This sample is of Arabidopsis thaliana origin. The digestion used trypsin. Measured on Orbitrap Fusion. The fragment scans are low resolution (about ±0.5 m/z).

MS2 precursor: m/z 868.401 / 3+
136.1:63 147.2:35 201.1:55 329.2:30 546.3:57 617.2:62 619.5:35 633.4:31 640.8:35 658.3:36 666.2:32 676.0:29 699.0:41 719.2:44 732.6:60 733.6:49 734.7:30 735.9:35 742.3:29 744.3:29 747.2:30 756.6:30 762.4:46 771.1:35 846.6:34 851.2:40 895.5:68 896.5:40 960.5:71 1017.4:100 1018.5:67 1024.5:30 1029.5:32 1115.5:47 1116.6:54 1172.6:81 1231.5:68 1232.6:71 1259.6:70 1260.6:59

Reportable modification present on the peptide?
No, nothing to report.

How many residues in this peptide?
26 amino acid residues.

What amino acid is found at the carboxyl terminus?
Lysine, i.e. K.

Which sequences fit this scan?
  DSALRDGSSAGVDLSGGYYDAGDNIK, probability 0.99

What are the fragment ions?
136.1 imm. Y | 147.2 y1 | 546.3 y5 | 658.3 b6 | 732.6 y7 | 744.3 y14²⁺ | 895.5 y8 | 896.5 y8 13C | 960.5 b10 | 1017.4 b11 | 1018.5 b11 13C | 1029.5 b21²⁺ | 1115.5 y10 | 1116.6 b12 | 1172.6 y11 or b24²⁺ | 1231.5 b13 | 1259.6 y12 | 1260.6 y12 13C